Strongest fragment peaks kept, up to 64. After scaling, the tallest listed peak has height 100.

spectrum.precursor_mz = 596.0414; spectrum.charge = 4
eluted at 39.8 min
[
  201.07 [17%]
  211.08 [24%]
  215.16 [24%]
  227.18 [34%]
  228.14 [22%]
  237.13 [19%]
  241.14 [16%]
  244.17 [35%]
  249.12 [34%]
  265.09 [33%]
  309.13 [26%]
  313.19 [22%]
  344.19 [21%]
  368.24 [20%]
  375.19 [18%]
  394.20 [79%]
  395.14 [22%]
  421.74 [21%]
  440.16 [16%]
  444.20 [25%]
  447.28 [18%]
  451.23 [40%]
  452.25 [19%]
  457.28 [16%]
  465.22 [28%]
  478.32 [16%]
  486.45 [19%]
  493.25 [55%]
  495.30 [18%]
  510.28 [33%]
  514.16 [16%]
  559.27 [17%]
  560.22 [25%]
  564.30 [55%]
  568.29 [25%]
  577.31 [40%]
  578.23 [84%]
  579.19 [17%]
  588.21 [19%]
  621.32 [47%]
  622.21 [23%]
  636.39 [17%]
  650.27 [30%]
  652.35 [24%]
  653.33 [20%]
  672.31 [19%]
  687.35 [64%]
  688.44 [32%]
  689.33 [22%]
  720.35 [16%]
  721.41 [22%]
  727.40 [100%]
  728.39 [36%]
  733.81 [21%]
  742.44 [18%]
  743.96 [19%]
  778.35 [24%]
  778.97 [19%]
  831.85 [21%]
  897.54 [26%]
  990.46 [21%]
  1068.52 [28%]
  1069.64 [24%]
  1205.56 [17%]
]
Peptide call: [+27.9949]-HVEVQVFGDHHGNAVYLFER
Confidence: 75%
Marked peaks: 451.23: y3; 564.30: y4; 727.40: y5; 897.54: y7; 1068.52: y9; 1205.56: y10; 672.31: y11^2; 265.09: b2; 394.20: b3; 493.25: b4; 621.32: b5; 720.35: b6; 778.35: b14^2; 237.13: a2; 465.22: a4; 395.14: b3 13C; 622.21: b5 13C; 728.39: y5 13C; 1069.64: y9 13C

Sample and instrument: The sample derives from Homo sapiens. Proximity labeling with split TurboID in HEK293A cells co-transfected with NTD-RRP1B and CTD-PP1g, labeled with biotin for 4 h, to identify proteins near the RRP1B–PP1γ complex. Biotinylated proteins were affinity-purified and either digested on-bead or separated by SDS-PAGE. Conditions of this sample: strain: HEK293A; material: cells; genotype: co-transfected NTD-RRP1B and CTD-PP1g split TurboID; treatment: biotin labeling; time: 4 h biotin labeling; extract: streptavidin affinity purification, on-bead digestion. Cleaved with trypsin. Which instrument and fragmentation? LTQ Orbitrap and HCD. Fragment tolerance: 0.5 m/z.